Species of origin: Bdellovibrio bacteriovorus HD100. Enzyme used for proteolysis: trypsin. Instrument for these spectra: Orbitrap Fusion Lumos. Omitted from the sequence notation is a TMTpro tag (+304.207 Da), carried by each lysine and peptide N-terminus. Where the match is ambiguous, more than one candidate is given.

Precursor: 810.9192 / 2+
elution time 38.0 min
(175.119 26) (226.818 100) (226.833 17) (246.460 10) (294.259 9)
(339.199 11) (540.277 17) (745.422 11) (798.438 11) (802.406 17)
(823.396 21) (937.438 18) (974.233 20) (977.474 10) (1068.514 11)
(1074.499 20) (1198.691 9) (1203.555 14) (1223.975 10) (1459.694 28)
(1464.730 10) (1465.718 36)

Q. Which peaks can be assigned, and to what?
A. y1 +R = 175.119, y4 +YTT = 540.277, y7 +PGE = 823.396, y8 +N = 937.438, y9 +H = 1074.499, b4 = 798.438, precursor-NH3++ = 802.406

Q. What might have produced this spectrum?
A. LEHNPGEYTTR
ID confidence: 99%

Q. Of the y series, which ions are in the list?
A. y1, y4, y7, y8 and y9.

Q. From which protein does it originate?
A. Transcription termination factor Rho (rho, Q6MRL2), residues 311 to 321.

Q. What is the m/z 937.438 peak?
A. m/z 937.438 is due to y8, that is, the last 8 residues (NPGEYTTR), charge 1+.